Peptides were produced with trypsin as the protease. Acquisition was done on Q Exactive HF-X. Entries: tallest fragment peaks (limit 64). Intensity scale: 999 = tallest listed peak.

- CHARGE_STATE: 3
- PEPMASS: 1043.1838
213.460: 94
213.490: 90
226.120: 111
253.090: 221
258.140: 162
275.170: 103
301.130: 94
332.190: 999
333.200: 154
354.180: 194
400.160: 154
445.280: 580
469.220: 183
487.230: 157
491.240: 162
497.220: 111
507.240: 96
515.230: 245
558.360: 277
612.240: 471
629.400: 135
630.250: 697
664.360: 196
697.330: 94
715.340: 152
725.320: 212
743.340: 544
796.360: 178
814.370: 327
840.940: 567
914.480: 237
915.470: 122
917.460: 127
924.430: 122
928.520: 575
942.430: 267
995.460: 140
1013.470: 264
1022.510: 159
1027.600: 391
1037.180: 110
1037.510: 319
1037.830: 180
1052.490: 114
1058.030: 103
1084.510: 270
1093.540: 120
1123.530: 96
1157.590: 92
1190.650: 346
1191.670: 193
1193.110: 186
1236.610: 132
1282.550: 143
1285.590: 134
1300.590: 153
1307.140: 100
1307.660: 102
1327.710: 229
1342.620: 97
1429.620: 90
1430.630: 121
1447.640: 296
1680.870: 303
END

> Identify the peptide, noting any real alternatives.
ETFHDIAQAASEFPGAQHYVGGNAALIGQK, 99%

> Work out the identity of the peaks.
226.12 -> internal PGA, 258.14 -> y2-NH3, 275.17 -> y2, 301.13 -> internal HY, 332.19 -> y3, 400.16 -> internal FHD, 445.28 -> y4, 487.23 -> a4, 497.22 -> b4-H2O, 507.24 -> b9 2+, 515.23 -> b4, 558.36 -> y5, 612.24 -> b5-H2O, 629.40 -> y6, 630.25 -> b5, 664.36 -> y13 2+, 715.34 -> a6, 725.32 -> b6-H2O, 743.34 -> b6, 796.36 -> b7-H2O, 814.37 -> b7, 840.94 -> y17 2+, 914.48 -> y18 2+, 917.46 -> y27 3+, 924.43 -> b8-H2O, 928.52 -> y10, 942.43 -> b8, 995.46 -> b9-H2O, 1013.47 -> b9, 1022.51 -> y20 2+, 1027.60 -> y11, 1037.18 -> precursor-H2O 3+, 1037.51 -> precursor-NH3 3+, 1058.03 -> y21 2+, 1084.51 -> b10, 1093.54 -> y22 2+, 1157.59 -> y23 2+, 1190.65 -> y12, 1193.11 -> y24 2+, 1282.55 -> b12-H2O, 1285.59 -> b25 2+, 1300.59 -> b12, 1307.14 -> y26 2+, 1327.71 -> y13, 1429.62 -> b13-H2O, 1430.63 -> b13-NH3, 1447.64 -> b13, 1680.87 -> y17